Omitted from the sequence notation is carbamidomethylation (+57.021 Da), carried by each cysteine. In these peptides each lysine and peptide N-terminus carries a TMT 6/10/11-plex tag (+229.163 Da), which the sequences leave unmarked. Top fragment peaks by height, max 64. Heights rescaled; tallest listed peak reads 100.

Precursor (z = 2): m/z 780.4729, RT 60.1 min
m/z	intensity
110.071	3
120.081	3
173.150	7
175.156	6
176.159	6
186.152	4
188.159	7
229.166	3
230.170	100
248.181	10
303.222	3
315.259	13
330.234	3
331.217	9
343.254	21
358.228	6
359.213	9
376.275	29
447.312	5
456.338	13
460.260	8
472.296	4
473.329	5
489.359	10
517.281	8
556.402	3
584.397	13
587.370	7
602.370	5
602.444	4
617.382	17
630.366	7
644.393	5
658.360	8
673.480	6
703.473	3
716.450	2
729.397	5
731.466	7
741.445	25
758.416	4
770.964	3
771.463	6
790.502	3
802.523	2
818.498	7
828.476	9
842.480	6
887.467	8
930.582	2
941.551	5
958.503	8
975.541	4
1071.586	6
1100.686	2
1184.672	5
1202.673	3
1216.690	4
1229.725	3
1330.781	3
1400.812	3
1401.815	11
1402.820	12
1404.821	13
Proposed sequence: TEGIQEALLK (very strong, 99%)
Modified residues: only the fixed ones; Calculated monoisotopic mass: 1558.9336 Da; Bond coverage: 9 of 9; Protein's organism: Oreochromis niloticus; Measured neutral mass: 1558.931 Da
What each peak is:
110.071	3	n/a
120.081	3	n/a
173.150	7	n/a
175.156	6	n/a
176.159	6	n/a
186.152	4	n/a
188.159	7	n/a
229.166	3	n/a
230.170	100	tag ion
248.181	10	n/a
303.222	3	a1
315.259	13	n/a
330.234	3	n/a
331.217	9	b1
343.254	21	n/a
358.228	6	n/a
359.213	9	n/a
376.275	29	y1
447.312	5	n/a
456.338	13	n/a
460.260	8	b2
472.296	4	n/a
473.329	5	n/a
489.359	10	y2
517.281	8	b3
556.402	3	n/a
584.397	13	n/a
587.370	7	n/a
602.370	5	a4
602.444	4	y3
617.382	17	n/a
630.366	7	b4
644.393	5	n/a
658.360	8	n/a
673.480	6	y4
703.473	3	n/a
716.450	2	n/a
729.397	5	n/a
731.466	7	n/a
741.445	25	n/a
758.416	4	n/a
770.964	3	n/a
771.463	6	parent-H2O++
790.502	3	n/a
802.523	2	y5
818.498	7	n/a
828.476	9	n/a
842.480	6	n/a
887.467	8	b6
930.582	2	y6
941.551	5	n/a
958.503	8	b7
975.541	4	n/a
1071.586	6	b8
1100.686	2	y8
1184.672	5	b9
1202.673	3	n/a
1216.690	4	n/a
1229.725	3	y9
1330.781	3	n/a
1400.812	3	n/a
1401.815	11	n/a
1402.820	12	n/a
1404.821	13	n/a
Probable co-eluting peptide: ELADALVPSGK [z=2] - 472.30: b2 | 617.38: y4 | 658.36: b4 | 716.45: y5 | 729.40: b5 | 842.48: b6 | 941.55: b7

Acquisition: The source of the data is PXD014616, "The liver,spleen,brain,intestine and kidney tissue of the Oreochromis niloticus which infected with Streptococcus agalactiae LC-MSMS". The material is from Oreochromis niloticus niloticus. Recorded for this sample: fraction: 10. The protease here was trypsin. Note that the data were acquired on Q Exactive with HCD fragmentation.